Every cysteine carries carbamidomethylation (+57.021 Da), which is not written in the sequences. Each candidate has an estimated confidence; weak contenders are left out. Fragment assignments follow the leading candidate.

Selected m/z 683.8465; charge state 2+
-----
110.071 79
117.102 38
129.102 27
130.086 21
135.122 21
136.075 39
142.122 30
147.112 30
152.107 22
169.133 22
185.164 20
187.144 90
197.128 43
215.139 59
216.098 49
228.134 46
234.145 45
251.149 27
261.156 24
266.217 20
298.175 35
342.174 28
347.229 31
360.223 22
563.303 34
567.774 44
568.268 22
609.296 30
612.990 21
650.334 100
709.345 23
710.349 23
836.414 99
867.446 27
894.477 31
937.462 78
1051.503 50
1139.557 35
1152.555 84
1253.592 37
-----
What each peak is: y1 (147.112), y2 (234.145), y3 (347.229), y5 (563.303), y6 (650.334), y7 (836.414), y8 (937.462), y9 (1051.503), y10 (1152.555), y11 (1253.592), b2 (215.139), y1-H2O (129.102), y1-NH3 (130.086), y10-H2O++ (567.774), y10-NH3++ (568.268), b2-H2O (197.128), b3-H2O (298.175), a2 (187.144), TN internal (216.098)
Matches: {"LTTNTWSSELSK": 0.99}
Modifications: none | Chemical formula: C59H95N15O22 | Precursor mass error: +0.6 ppm | Intensity explained: 61% | Protein match: UDP-glucose 6-dehydrogenase (UGDH, O60701) | Residues: 209-220 | Species: Homo sapiens

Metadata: The sample material stems from Homo sapiens. The spectra were recorded with HCD fragmentation.